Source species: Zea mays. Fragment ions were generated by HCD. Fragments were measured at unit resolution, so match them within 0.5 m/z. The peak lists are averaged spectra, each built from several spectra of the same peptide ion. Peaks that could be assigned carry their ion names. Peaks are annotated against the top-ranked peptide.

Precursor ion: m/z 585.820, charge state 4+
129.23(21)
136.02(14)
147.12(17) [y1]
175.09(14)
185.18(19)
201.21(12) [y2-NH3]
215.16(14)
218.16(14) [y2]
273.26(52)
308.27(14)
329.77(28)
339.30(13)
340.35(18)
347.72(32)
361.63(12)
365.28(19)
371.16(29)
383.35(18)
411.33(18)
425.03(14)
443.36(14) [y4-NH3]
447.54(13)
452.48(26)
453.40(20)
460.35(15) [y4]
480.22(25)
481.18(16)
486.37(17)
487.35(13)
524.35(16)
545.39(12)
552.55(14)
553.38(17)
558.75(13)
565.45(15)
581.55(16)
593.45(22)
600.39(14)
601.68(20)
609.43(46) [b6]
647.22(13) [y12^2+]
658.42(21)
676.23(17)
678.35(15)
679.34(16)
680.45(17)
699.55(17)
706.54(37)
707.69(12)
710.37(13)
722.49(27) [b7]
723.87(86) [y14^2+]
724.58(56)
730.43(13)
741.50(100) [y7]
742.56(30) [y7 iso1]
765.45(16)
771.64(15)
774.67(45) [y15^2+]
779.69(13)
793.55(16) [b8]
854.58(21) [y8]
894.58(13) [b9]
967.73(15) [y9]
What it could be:
  GPHVAM(+15.99)LATPGMGHLIPLAELAK 98%
Chemical formula: C105H174N28O28S2; Calculated monoisotopic mass: 2339.2494 Da; Cleavages seen: 11 of 22